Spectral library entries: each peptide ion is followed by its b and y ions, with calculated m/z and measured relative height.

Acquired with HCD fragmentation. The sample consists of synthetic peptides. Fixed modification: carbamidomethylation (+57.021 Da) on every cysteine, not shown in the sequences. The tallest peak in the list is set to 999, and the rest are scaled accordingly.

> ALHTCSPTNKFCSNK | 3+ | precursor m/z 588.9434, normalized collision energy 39
x 147.113; height 819; annotation y1
x 185.128; height 70; annotation b2
x 261.156; height 270; annotation y2
x 322.187; height 789; annotation b3
x 348.188; height 539; annotation y3
x 423.235; height 130; annotation b4
x 508.218; height 789; annotation y4
x 583.266; height 250; annotation b5
x 655.287; height 999; annotation y5
x 670.298; height 450; annotation b6
x 783.382; height 270; annotation y6
x 897.425; height 290; annotation y7
x 982.441; height 80; annotation b9
x 998.472; height 90; annotation y8
x 1095.525; height 300; annotation y9

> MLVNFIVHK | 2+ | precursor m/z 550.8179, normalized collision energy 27
x 147.113; height 90; annotation y1
x 245.132; height 879; annotation b2
x 284.172; height 230; annotation y2
x 344.200; height 140; annotation b3
x 379.221; height 30; annotation y6++
x 383.240; height 150; annotation y3
x 428.756; height 310; annotation y7++
x 458.243; height 40; annotation b4
x 485.298; height 220; annotation y8++
x 496.324; height 120; annotation y4
x 605.312; height 50; annotation b5
x 643.393; height 190; annotation y5
x 718.396; height 30; annotation b6
x 757.436; height 629; annotation y6
x 817.464; height 10; annotation b7
x 856.504; height 999; annotation y7
x 954.523; height 40; annotation b8
x 969.588; height 160; annotation y8

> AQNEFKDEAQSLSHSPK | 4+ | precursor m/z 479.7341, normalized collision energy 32
x 147.113; height 320; annotation y1
x 200.103; height 869; annotation b2
x 234.632; height 100; annotation y4++
x 244.166; height 579; annotation y2
x 278.148; height 200; annotation y5++
x 314.146; height 110; annotation b3
x 331.198; height 609; annotation y3
x 334.690; height 130; annotation y6++
x 378.206; height 260; annotation y7++
x 442.235; height 100; annotation y8++
x 442.893; height 60; annotation y12+++
x 443.188; height 50; annotation b4
x 468.257; height 250; annotation y4
x 477.754; height 170; annotation y9++
x 481.714; height 90; annotation b8++
x 491.916; height 150; annotation y13+++
x 517.233; height 90; annotation b9++
x 534.930; height 30; annotation y14+++
x 542.275; height 130; annotation y10++
x 555.289; height 999; annotation y5
x 572.944; height 250; annotation y15+++
x 599.789; height 410; annotation y11++
x 663.836; height 290; annotation y12++
x 668.373; height 450; annotation y6
x 681.320; height 20; annotation b12++
x 737.370; height 539; annotation y13++
x 755.405; height 969; annotation y7
x 793.366; height 90; annotation b14++
x 801.892; height 100; annotation y14++
x 883.463; height 150; annotation y8
x 954.500; height 70; annotation y9
x 962.421; height 90; annotation b8
x 1033.458; height 50; annotation b9
x 1083.543; height 40; annotation y10
x 1198.570; height 70; annotation y11

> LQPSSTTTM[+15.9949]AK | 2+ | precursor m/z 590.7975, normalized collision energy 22
x 242.150; height 989; annotation b2
x 470.226; height 999; annotation y9++
x 534.255; height 20; annotation y10++
x 755.360; height 20; annotation y7
x 842.392; height 10; annotation y8
x 939.445; height 979; annotation y9

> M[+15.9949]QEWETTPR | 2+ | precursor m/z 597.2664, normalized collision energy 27
x 175.119; height 40; annotation y1
x 272.172; height 390; annotation y2
x 276.101; height 649; annotation b2
x 373.219; height 240; annotation y3
x 395.198; height 20; annotation y6++
x 405.144; height 569; annotation b3
x 474.267; height 470; annotation y4
x 523.749; height 20; annotation y8++
x 591.223; height 110; annotation b4
x 603.310; height 609; annotation y5
x 720.266; height 90; annotation b5
x 789.389; height 999; annotation y6
x 821.313; height 30; annotation b6
x 918.432; height 959; annotation y7
x 922.361; height 20; annotation b7
x 1046.490; height 110; annotation y8

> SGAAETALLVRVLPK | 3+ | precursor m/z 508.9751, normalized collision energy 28
x 145.061; height 420; annotation b2
x 147.113; height 30; annotation y1
x 216.098; height 420; annotation b3
x 244.166; height 350; annotation y2
x 287.135; height 100; annotation b4
x 356.247; height 10; annotation y6++
x 357.250; height 50; annotation y3
x 412.789; height 30; annotation y7++
x 416.178; height 30; annotation b5
x 469.331; height 50; annotation y8++
x 504.850; height 150; annotation y9++
x 535.304; height 10; annotation b11++
x 555.374; height 500; annotation y10++
x 584.838; height 20; annotation b12++
x 612.419; height 30; annotation y5
x 619.895; height 779; annotation y11++
x 655.414; height 999; annotation y12++
x 690.932; height 420; annotation y13++
x 711.488; height 60; annotation y6
x 719.443; height 240; annotation y14++
x 824.572; height 60; annotation y7
x 937.656; height 40; annotation y8
x 1008.693; height 20; annotation y9
x 1109.740; height 20; annotation y10

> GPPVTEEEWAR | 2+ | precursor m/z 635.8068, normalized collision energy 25
x 155.081; height 490; annotation b2
x 175.119; height 40; annotation y1
x 246.156; height 30; annotation y2
x 252.134; height 180; annotation b3
x 351.203; height 130; annotation b4
x 432.235; height 50; annotation y3
x 452.250; height 70; annotation b5
x 558.770; height 200; annotation y9++
x 561.278; height 50; annotation y4
x 581.293; height 30; annotation b6
x 607.296; height 290; annotation y10++
x 690.321; height 100; annotation y5
x 710.336; height 20; annotation b7
x 819.363; height 160; annotation y6
x 839.378; height 10; annotation b8
x 920.411; height 430; annotation y7
x 1019.479; height 150; annotation y8
x 1096.495; height 10; annotation b10
x 1116.532; height 999; annotation y9